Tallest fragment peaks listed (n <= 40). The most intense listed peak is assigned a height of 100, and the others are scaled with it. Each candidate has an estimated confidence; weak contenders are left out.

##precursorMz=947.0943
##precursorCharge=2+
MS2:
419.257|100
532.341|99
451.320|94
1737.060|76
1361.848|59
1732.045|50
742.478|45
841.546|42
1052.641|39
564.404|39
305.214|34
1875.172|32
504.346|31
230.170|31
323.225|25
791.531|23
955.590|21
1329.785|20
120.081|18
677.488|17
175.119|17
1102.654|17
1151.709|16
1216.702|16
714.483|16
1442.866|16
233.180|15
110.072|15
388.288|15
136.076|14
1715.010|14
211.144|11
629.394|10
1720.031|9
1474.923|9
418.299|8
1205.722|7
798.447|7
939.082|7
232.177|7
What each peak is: 451.320 -> y1 | 564.404 -> y2 | 677.488 -> y3 | 791.531 -> y4 | 1052.641 -> y6 | 1151.709 -> y7 | 1361.848 -> y9 | 1474.923 -> y10 | 419.257 -> b1 | 532.341 -> b2 | 629.394 -> b3 | 742.478 -> b4 | 841.546 -> b5 | 955.590 -> b6 | 1102.654 -> b7 | 1216.702 -> b8 | 1329.785 -> b9 | 1442.866 -> b10 | 504.346 -> a2 | 714.483 -> a4 | 211.144 -> int(LP) | 120.081 -> imm(F) | 305.214 -> tag ion
ID: (+304.21)-NLPLVNFNLLK(+304.21) (99%)
Modifications: a TMTpro tag on the N-terminus and a TMTpro tag on K11
Calculated monoisotopic mass: 1892.1744 Da
Matched intensity: 69%
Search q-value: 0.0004
Source protein: Rho GTPase-activating protein 24 isoform X1 (ARHGAP24, A0A9F5IEQ0)
Protein's organism: Python bivittatus
Measured neutral mass: 1892.174 Da
Residues the ladder does not order: none

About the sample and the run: In terms of species, the sample is from Python bivittatus. Proteolysis was carried out with trypsin. Instrument | Q Exactive HF-X. Peaks come from MaxQuant's processed lists, in which most multiply charged fragments are given as 1+.